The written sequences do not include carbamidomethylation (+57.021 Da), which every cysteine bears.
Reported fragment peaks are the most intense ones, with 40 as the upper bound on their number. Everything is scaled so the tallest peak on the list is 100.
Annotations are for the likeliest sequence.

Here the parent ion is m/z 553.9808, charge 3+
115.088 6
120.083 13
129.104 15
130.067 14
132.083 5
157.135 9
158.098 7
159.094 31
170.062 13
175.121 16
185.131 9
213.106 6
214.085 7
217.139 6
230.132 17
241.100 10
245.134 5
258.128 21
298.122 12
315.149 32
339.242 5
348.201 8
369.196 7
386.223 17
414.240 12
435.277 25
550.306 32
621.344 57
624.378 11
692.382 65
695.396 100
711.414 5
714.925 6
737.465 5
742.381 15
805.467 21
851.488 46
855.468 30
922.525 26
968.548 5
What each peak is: 120.083 is immonium F, 175.121 is y1, 214.085 is b3-H2O, 339.242 is int(PLK), 414.240 is int(LKDG), 435.277 is y3, 550.306 is y4, 621.344 is y5, 624.378 is int(PLKDGI), 692.382 is y6, 714.925 is y13^2, 742.381 is b8, 805.467 is y7, 855.468 is b9, 968.548 is b10
First choice: GSSPLKDGILAADFLR
ID confidence: 99%
Theoretical neutral mass: 1658.8992 Da | Backbone bonds with an ion: 8 of 15 | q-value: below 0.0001 | Protein match: tRNA uridine 5-carboxymethylaminomethyl modification enzyme MnmG (mnmG, A0AAW8RDJ3) | Position in protein: 502-517 | Protein's organism: Carnobacterium divergens | Order not fixed by the main ion series: G1-S3, P4-G8, F14-L15
Another precursor seems to contribute: WAGVPFYIR (2+), giving 258.128 is b2, 315.149 is b3, 695.396 is y5, 851.488 is y7, 922.525 is y8

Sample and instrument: The sample: material: bacterial cells; medium: meat simulation medium; time: exponential growth phase. For digestion, trypsin was used. Acquired on Q Exactive HF-X with HCD.